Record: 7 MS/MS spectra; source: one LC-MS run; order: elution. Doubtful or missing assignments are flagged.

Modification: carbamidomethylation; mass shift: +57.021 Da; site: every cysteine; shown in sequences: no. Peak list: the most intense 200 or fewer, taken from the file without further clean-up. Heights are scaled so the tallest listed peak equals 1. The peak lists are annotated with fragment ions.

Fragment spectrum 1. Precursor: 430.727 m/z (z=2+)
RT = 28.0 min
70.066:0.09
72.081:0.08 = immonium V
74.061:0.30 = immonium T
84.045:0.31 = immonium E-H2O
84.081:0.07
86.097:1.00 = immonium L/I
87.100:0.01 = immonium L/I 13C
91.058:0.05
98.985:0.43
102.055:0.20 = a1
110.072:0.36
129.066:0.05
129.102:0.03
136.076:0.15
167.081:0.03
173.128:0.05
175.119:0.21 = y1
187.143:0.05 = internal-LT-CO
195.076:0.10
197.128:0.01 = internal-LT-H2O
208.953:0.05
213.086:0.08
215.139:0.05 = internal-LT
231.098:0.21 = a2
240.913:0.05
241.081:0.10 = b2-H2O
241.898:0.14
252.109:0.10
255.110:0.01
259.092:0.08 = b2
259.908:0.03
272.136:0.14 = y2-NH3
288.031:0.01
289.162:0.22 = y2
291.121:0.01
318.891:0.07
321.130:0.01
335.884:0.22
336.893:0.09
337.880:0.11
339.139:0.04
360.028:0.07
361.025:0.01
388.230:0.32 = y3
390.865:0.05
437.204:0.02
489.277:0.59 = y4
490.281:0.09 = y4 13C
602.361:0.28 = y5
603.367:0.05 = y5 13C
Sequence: EELTVNR (confidence 0.90)
Monoisotopic mass: 859.4399 Da | Residues the ladder does not order: none

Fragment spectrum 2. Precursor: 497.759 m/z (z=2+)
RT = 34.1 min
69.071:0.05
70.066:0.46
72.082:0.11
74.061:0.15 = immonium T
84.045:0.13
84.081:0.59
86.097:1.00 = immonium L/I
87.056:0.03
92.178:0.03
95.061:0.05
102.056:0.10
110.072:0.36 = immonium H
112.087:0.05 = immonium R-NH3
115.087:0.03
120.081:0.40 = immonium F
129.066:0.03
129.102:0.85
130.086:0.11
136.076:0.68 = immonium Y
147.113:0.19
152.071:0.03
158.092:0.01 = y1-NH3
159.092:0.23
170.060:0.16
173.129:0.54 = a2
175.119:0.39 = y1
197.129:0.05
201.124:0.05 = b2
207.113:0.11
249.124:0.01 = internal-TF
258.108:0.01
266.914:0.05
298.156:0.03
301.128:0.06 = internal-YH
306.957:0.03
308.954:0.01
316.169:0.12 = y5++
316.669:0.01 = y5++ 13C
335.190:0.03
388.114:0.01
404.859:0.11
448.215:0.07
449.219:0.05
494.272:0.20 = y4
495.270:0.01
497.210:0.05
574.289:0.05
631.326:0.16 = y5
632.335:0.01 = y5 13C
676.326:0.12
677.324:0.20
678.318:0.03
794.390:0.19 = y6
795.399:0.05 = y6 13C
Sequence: SIYHATFR (confidence 0.45) / something unlisted (confidence 0.55)

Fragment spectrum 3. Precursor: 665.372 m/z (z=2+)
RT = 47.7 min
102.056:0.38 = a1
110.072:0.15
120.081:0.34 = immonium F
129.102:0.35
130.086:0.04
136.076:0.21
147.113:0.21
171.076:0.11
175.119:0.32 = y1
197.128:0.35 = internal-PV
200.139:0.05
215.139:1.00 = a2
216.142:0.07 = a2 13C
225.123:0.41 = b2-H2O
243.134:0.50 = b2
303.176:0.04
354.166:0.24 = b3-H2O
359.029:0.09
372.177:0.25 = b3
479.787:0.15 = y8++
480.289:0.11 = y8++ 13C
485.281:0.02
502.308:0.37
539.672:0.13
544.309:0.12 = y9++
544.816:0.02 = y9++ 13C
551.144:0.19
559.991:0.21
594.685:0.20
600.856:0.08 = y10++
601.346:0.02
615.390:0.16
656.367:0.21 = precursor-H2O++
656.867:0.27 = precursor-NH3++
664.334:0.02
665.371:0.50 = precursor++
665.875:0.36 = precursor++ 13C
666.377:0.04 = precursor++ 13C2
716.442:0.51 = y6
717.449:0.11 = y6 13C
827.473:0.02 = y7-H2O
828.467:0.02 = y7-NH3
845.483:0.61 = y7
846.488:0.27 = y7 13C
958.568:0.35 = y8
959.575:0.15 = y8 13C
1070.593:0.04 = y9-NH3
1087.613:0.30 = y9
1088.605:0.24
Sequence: ELELEVVFPVR (confidence 0.80) / something unlisted (confidence 0.20)

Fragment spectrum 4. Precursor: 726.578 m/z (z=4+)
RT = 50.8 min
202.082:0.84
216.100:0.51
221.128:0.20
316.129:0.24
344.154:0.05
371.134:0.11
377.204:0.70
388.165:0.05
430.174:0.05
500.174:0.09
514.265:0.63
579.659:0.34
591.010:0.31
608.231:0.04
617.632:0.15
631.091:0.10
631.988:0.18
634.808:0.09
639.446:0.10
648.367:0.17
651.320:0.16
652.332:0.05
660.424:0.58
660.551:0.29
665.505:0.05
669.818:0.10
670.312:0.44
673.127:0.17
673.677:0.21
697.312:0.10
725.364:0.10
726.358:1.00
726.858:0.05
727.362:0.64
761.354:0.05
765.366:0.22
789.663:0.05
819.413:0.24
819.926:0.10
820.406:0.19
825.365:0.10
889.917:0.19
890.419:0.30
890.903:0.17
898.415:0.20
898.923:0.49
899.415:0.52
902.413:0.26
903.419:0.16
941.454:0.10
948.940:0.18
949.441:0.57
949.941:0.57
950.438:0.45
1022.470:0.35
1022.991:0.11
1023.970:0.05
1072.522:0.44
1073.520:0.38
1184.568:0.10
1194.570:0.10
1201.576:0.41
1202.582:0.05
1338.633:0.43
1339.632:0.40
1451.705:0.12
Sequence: no peptide assigned

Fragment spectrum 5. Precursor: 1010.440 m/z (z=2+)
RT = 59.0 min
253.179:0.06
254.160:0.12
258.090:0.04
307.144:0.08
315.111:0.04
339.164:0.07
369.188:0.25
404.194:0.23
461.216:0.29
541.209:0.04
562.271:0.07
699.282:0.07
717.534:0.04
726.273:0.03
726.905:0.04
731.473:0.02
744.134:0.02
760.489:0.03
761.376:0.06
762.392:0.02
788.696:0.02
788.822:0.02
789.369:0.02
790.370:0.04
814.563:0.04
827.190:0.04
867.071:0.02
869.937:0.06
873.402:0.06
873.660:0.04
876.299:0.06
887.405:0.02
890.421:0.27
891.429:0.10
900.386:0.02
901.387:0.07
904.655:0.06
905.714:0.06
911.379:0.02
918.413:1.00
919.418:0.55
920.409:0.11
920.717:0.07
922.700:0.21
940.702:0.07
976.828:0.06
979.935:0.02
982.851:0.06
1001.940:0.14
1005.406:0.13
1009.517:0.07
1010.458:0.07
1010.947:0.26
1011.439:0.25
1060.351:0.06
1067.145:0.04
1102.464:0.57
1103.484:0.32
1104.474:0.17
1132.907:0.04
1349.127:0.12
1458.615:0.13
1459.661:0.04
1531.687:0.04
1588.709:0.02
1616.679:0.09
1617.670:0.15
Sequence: unknown

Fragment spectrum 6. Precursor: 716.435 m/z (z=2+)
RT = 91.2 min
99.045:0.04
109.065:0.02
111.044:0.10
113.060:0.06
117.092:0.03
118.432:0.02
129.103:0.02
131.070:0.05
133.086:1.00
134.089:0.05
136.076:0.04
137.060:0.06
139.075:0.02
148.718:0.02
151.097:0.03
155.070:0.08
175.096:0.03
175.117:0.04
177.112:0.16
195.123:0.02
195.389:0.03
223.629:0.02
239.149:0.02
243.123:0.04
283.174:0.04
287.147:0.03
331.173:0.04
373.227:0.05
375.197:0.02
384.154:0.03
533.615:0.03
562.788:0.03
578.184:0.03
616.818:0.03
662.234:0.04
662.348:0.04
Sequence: unknown

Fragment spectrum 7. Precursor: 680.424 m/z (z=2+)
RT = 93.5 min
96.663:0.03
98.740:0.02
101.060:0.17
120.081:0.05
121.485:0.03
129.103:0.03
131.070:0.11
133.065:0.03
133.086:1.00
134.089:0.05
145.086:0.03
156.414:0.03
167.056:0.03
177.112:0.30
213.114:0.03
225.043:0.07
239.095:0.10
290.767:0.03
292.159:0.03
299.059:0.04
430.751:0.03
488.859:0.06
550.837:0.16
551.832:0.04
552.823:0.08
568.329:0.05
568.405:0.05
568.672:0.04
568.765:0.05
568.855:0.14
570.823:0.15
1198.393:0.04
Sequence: not identified

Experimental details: Origin (species): Arabidopsis thaliana. The sample: strain: Col-0; material: roots; treatment: naphthyl acetic acid; dose: 5 µM; time: 3 days after treatment (17 days growth); medium: 0.3x Murashige and Skoog, 1% sucrose, liquid; extract: anti-GFP co-immunoprecipitation of crosslinked microsomes. The digesting enzyme was trypsin. The mass spectrometer was Q Exactive.